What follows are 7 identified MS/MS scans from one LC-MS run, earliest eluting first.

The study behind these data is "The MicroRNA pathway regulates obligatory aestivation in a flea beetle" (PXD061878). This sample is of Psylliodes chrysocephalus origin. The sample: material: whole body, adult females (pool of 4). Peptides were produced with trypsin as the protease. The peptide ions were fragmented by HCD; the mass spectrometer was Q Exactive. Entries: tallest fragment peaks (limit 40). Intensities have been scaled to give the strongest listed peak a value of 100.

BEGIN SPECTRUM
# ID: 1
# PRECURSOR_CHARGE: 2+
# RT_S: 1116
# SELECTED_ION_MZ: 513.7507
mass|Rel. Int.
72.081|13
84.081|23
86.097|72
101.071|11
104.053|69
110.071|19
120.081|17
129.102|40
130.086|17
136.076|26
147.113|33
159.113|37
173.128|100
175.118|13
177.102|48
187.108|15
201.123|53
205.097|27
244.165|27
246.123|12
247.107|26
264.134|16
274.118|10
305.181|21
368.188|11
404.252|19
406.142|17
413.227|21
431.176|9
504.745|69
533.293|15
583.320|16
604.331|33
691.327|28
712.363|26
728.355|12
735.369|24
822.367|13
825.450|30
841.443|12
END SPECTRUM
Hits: {"QYMAEVGTK": 0.99}
Precursor error: +1.6 ppm; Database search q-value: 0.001; Protein's organism: Psylliodes chrysocephalus; Stretches of unproven order: Q1-Y2, G7-T8
Interpreted peaks:
- 72.081: immonium V
- 84.081: immonium K-NH3
- 101.071: a(1)
- 104.053: immonium M
- 129.102: y(1)-H2O
- 130.086: y(1)-NH3
- 136.076: immonium Y
- 147.113: y(1)
- 264.134: a(2)
- 274.118: b(2)-H2O
- 305.181: y(3)
- 368.188: y(7)^2
- 404.252: y(4)
- 406.142: b(3)-NH3
- 504.745: precursor-H2O^2
- 533.293: y(5)
- 604.331: y(6)
- 735.369: y(7)

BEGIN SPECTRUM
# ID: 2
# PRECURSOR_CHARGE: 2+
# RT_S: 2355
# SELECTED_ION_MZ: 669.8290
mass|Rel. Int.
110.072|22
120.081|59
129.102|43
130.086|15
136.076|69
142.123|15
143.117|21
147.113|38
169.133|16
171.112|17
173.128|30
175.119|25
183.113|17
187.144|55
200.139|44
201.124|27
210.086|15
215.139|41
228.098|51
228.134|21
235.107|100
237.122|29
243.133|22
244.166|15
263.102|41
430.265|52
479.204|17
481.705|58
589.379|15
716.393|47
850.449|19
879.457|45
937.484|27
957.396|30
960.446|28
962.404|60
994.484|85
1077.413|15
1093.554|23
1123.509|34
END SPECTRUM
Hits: {"GSTVDYGEELIR": 0.90}
Precursor error: -2.1 ppm; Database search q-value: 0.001; Protein's organism: Psylliodes chrysocephalus; Stretches of unproven order: G1-T3, G7-I11
Interpreted peaks:
- 136.076: immonium Y
- 175.119: y(1)
- 228.098: b(3)-H2O
- 716.393: y(6)
- 879.457: y(7)
- 994.484: y(8)
- 1093.554: y(9)

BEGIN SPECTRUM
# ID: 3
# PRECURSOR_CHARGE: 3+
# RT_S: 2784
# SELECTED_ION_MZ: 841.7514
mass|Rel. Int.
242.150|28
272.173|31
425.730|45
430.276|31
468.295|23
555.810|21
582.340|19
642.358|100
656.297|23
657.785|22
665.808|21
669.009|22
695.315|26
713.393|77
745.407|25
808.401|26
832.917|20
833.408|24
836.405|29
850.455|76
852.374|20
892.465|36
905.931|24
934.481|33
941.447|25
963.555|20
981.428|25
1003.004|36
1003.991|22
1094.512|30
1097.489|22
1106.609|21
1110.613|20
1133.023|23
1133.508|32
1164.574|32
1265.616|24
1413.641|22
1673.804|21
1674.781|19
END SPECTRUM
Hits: {"SSTGSVHWQASEGVFLHAPDLAAR": 0.90}
Precursor error: +0.8 ppm; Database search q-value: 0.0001; Protein's organism: Psylliodes chrysocephalus; Stretches of unproven order: S1-V6, W8-G13, P19-D20, L21-R24
Interpreted peaks:
- 425.730: y(8)^2
- 430.276: y(4)
- 555.810: y(10)^2
- 642.358: y(6)
- 656.297: b(7)
- 657.785: b(13)^2
- 713.393: y(7)
- 832.917: y(16)-NH3^2
- 850.455: y(8)
- 905.931: b(17)^2
- 934.481: y(17)^2
- 941.447: b(18)^2
- 963.555: y(9)
- 1003.004: y(18)^2
- 1110.613: y(10)
- 1413.641: b(14)
- 1673.804: b(16)

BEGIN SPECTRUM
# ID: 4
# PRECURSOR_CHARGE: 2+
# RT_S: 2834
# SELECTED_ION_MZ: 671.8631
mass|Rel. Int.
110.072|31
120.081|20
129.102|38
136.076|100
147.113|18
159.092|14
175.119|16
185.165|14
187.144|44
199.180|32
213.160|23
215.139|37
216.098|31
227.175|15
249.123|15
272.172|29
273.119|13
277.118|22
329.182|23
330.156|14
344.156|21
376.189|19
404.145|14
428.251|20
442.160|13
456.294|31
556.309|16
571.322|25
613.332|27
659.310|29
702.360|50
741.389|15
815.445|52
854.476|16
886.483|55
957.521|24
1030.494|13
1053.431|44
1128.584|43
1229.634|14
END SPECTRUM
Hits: {"ITGNAALMDALPR": 0.99}
Precursor error: +3.1 ppm; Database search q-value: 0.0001; Protein's organism: Psylliodes chrysocephalus; Stretches of unproven order: G3-N4, A10-L11
Interpreted peaks:
- 175.119: y(1)
- 187.144: a(2)
- 215.139: b(2)
- 272.172: y(2)
- 273.119: int(TGN)
- 344.156: int(TGNA)
- 456.294: y(4)
- 571.322: y(5)
- 702.360: y(6)
- 815.445: y(7)
- 886.483: y(8)
- 957.521: y(9)
- 1128.584: y(11)
- 1229.634: y(12)

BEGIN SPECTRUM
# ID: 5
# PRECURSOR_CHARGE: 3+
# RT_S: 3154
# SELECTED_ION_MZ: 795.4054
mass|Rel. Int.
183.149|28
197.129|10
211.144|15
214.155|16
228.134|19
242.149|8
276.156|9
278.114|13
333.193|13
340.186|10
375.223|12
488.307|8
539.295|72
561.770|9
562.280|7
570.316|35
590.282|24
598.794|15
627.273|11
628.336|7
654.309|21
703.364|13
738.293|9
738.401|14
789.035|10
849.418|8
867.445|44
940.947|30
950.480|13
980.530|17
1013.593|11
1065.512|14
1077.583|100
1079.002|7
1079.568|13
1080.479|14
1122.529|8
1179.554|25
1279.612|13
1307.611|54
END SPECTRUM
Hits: {"LNWRPPADDGGQPIESYIVEK": 0.90}
Precursor error: +5.7 ppm; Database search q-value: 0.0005; Protein's organism: Psylliodes chrysocephalus; Stretches of unproven order: L1-N2, W3-R4, P5-D8, S16-Y17, E20-K21
Interpreted peaks:
- 183.149: int(PI-CO)
- 211.144: int(PI)
- 228.134: b(2)
- 276.156: y(2)
- 340.186: int(PIE)
- 375.223: y(3)
- 488.307: y(4)
- 539.295: y(9)^2
- 561.770: b(10)^2
- 570.316: b(4)
- 590.282: b(11)^2
- 654.309: b(12)^2
- 703.364: int(PIESYI)
- 738.401: y(6)
- 867.445: y(7)
- 950.480: b(8)
- 980.530: y(8)
- 1065.512: b(9)
- 1077.583: y(9)
- 1122.529: b(10)
- 1179.554: b(11)
- 1279.612: a(12)
- 1307.611: b(12)

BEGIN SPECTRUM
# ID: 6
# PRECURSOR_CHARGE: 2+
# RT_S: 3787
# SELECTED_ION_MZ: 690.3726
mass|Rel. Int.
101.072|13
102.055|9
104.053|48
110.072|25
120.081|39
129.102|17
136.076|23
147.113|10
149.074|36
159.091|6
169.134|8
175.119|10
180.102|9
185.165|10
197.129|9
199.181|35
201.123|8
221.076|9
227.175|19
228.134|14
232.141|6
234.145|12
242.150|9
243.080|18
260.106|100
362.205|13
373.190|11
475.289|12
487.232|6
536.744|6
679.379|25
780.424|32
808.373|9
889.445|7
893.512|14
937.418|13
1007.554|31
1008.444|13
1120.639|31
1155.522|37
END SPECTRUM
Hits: {"MQINLTGFLQSK": 0.99}
Precursor error: +2.0 ppm; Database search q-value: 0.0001; Protein's organism: Psylliodes chrysocephalus; Stretches of unproven order: M1-Q2, G7-F8
Interpreted peaks:
- 101.072: immonium Q
- 104.053: immonium M
- 120.081: immonium F
- 129.102: y(1)-H2O
- 147.113: y(1)
- 228.134: int(IN)
- 234.145: y(2)
- 242.150: int(QI)
- 243.080: b(2)-NH3
- 260.106: b(2)
- 362.205: y(3)
- 373.190: b(3)
- 475.289: y(4)
- 487.232: b(4)
- 679.379: y(6)
- 780.424: y(7)
- 893.512: y(8)
- 1007.554: y(9)
- 1120.639: y(10)

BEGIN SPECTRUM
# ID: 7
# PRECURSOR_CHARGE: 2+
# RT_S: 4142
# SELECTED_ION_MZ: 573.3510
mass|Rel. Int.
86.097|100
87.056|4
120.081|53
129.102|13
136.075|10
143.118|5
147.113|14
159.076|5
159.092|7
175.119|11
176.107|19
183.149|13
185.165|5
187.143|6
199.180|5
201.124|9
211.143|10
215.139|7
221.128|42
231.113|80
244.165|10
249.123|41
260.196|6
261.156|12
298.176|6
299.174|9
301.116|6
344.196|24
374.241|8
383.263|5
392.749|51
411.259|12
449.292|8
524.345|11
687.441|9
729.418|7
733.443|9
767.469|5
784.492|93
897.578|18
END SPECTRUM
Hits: {"FTLPLSLLNK": 0.99}
Precursor error: +1.6 ppm; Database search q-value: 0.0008; Protein's organism: Psylliodes chrysocephalus; Stretches of unproven order: F1-T2, L5-L7
Interpreted peaks:
- 86.097: immonium L/I
- 87.056: immonium N
- 120.081: immonium F
- 129.102: y(1)-H2O
- 147.113: y(1)
- 183.149: int(LP-CO)
- 187.143: int(TL-CO)
- 201.124: int(LS)
- 211.143: int(LP)
- 215.139: int(TL)
- 221.128: a(2)
- 231.113: b(2)-H2O
- 249.123: b(2)
- 261.156: y(2)
- 298.176: int(PLS)
- 344.196: b(3)-H2O
- 374.241: y(3)
- 392.749: y(7)^2
- 411.259: int(LPLS)
- 449.292: y(8)^2
- 524.345: int(PLSLL)
- 687.441: y(6)
- 767.469: y(7)-NH3
- 784.492: y(7)
- 897.578: y(8)